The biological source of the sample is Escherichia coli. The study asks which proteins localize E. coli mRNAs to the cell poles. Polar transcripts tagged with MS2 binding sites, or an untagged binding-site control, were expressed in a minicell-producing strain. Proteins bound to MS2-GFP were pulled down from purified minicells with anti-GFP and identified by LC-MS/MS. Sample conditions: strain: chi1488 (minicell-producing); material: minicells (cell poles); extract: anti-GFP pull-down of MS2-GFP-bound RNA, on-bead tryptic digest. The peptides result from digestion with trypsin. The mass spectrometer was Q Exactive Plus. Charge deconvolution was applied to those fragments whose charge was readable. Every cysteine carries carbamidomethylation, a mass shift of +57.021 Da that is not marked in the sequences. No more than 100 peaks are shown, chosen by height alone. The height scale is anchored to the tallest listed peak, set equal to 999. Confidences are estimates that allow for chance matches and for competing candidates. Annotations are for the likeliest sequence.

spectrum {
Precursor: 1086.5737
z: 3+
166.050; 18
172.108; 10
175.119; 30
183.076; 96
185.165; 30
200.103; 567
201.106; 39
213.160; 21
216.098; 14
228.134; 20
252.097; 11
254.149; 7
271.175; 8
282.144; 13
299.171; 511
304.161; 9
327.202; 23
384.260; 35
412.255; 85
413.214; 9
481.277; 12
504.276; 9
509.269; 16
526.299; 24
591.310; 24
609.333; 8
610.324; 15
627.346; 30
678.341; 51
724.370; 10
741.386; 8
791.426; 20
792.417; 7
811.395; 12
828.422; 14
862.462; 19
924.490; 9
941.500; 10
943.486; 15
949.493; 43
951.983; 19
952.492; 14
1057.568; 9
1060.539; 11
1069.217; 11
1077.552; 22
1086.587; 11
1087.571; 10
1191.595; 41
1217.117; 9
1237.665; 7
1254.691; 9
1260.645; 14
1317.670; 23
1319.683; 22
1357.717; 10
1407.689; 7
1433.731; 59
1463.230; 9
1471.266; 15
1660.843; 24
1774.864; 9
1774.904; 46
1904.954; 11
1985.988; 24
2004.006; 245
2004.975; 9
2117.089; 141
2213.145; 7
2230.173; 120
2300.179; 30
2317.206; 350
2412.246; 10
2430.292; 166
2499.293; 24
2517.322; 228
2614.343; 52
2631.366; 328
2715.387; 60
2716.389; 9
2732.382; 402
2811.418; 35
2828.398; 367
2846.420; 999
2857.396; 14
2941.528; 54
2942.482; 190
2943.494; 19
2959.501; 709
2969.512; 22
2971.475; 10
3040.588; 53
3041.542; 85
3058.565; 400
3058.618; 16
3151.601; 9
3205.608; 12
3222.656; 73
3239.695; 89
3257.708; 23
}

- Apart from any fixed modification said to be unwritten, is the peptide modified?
  The answer is no.

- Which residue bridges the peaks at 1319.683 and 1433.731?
  A gap of 114.048 fits asparagine (N), residue mass 114.043.

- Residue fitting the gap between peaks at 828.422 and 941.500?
  The gap comes to 113.078. The residue that fits is leucine or isoleucine (L/I), residue mass 113.084.

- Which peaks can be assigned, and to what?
  175.119 (y1); 304.161 (y2); 504.276 (y4); 591.310 (y5); 678.341 (y6); 791.426 (y7); 862.462 (y8); 949.493 (y9); 1077.552 (y10); 1191.595 (y11); 1319.683 (y12); 1433.731 (y13); 1774.904 (y16); 951.983 (y17^2); 2004.006 (y18); 2117.089 (y19); 2230.173 (y20); 2317.206 (y21); 2430.292 (y22); 2517.322 (y23); 2631.366 (y24); 3058.618 (y28); 200.103 (b2); 299.171 (b3); 412.255 (b4); 526.299 (b5); 627.346 (b6); 741.386 (b7); 828.422 (b8); 941.500 (b9); 1985.988 (y18-H2O); 2213.145 (y20-NH3); 2300.179 (y21-NH3); 2499.293 (y23-H2O); 2614.343 (y24-NH3); 2715.387 (y25-NH3); 1357.717 (y25-H2O^2); 2941.528 (y27-H2O); 1471.266 (y27-H2O^2); 3040.588 (y28-H2O); 183.076 (b2-NH3); 282.144 (b3-NH3); 509.269 (b5-NH3); 609.333 (b6-H2O); 610.324 (b6-NH3); 811.395 (b8-NH3); 172.108 (a2); 271.175 (a3); 384.260 (a4); 3257.708 (parent); 185.165 (internal VI-CO); 213.160 (internal VI); 216.098 (internal NT); 228.134 (internal QV); 327.202 (internal VIN); 201.106 (b2 isotope); 952.492 (y17^2 isotope); 2716.389 (y25-NH3 isotope)

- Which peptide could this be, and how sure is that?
  AQVINTNSLSLITQNNINKNQSALSSSIER (99%)

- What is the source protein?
  Flagellin (fliC, P04949), residues 2 to 31.

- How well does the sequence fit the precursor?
  The m/z should be 1086.5743 in theory, so the error is -0.6 ppm.

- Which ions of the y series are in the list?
  y1, y2, y4, y5, y6, y7, y8, y9, y10, y11, y12, y13, y16, y17, y18, y19, y20, y21, y22, y23, y24 and y28.

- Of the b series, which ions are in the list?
  b2, b3, b4, b5, b6, b7, b8 and b9.